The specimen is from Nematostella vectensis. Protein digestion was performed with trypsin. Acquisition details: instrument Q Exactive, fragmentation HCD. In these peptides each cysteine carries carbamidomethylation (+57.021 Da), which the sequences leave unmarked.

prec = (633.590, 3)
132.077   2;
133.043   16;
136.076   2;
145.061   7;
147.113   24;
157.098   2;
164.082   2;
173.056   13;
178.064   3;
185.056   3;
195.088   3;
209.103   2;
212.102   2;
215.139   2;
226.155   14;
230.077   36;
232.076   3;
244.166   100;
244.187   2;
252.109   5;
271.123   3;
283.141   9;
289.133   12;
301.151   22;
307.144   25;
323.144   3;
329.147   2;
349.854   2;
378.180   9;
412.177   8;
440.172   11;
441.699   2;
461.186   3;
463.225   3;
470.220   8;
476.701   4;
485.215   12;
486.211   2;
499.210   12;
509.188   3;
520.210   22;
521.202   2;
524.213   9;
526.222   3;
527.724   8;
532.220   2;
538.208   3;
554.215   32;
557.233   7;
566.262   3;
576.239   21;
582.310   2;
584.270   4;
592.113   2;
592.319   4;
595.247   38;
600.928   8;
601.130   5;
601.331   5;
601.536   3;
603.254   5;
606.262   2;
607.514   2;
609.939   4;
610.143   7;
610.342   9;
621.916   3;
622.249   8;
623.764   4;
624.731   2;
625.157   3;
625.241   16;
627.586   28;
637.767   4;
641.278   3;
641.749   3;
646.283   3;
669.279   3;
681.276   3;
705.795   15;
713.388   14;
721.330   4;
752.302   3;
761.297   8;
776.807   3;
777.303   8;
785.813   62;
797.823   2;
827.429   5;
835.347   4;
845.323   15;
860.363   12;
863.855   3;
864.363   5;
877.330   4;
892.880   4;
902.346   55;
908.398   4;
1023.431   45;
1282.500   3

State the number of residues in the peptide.
Length: 17 residues.

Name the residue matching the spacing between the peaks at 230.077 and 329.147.
It works out to 99.070, which fits valine (V) (residue mass 99.068).

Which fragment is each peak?
y13(2+) at 785.813; y8 at 902.346; y16(3+) at 595.247; b3 at 230.077; precursor-H2O(3+) at 627.586; y2 at 307.144; y1 at 147.113; a4 at 301.151; y9(2+) at 520.210; y15(3+) at 576.239; y5 at 625.241; imm. C(cam) at 133.043; y12(2+) at 705.795; y7 at 845.323; b2 at 173.056; b8 at 860.363; b9(2+) at 499.210; y2-H2O at 289.133; y3 at 378.180; b14(2+) at 761.297; b10(2+) at 527.724; y13-NH3(2+) at 777.303; a2 at 145.061; y14(3+) at 557.233; int. HGG at 252.109; y15(2+)+i at 864.363; y14(2+) at 835.347; b12(2+) at 637.767; y4 at 538.208; y13-H2O(2+) at 776.807; int. CA at 232.076; b14-H2O(2+) at 752.302; b13(2+) at 681.276; y11 at 1282.500; int. HG at 195.088; y11(2+) at 641.749; y15(2+) at 863.855; imm. Y at 136.076; b4 at 329.147; int. CKNE at 532.220; int. GV at 157.098

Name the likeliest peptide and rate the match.
1. N(+0.98)GGVCKNEHGGYSCACK: 98%